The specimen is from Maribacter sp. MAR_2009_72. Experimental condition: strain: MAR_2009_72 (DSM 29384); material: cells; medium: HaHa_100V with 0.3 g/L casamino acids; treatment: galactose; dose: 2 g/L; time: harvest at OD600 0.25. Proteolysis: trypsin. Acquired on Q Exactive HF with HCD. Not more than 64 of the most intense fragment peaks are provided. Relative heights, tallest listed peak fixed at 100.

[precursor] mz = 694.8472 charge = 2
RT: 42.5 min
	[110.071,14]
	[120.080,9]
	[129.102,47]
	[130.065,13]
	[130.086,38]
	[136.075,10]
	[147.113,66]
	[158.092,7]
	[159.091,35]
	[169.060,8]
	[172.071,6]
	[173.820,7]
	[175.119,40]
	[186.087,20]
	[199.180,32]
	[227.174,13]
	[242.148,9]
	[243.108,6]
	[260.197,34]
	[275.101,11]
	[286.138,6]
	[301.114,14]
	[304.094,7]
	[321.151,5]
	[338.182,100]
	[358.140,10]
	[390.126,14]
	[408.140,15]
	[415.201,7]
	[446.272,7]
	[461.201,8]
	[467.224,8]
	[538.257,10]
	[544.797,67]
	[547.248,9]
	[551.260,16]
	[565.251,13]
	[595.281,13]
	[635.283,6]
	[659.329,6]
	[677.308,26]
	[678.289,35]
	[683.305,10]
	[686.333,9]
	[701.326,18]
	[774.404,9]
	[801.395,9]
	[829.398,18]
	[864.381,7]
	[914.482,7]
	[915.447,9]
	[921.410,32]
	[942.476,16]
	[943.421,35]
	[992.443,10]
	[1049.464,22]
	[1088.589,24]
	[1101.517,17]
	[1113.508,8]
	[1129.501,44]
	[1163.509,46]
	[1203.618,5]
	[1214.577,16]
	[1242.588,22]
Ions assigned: 147.113 y1 +K, 260.197 y2 +I, 446.272 y3 +W, 1088.589 y8, 544.797 y8++, 1203.618 y9 +D, 659.329 y10++ +N, 186.087 b2 +AN, 301.114 b3 +D, 683.305 b6 +PER, 943.421 b8 +PY, 1129.501 b9 +W, 565.251 b9++, 1242.588 b10 +I, 129.102 y1-H2O, 130.086 y1-NH3, 169.060 b2-NH3, 158.092 a2, 1101.517 a9, 686.333 precursor-NH3++, 829.398 internal PERPYW, 136.075 Imm-Y, 159.091 Imm-W
Proposed peptides:
1. ANDPERPYWIK, probability 99%
Molecular formula: C64H93N17O18; Theoretical neutral mass: 1387.6884 Da; Matched intensity: 46%; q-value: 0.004; Source protein: M28 family peptidase (V1I91_11975, A0ABU7IV13); Observed mass: 1387.680 Da; Peptide ends: one end was not made by the enzyme; Order not fixed by the main ion series: P4-R6, P7-Y8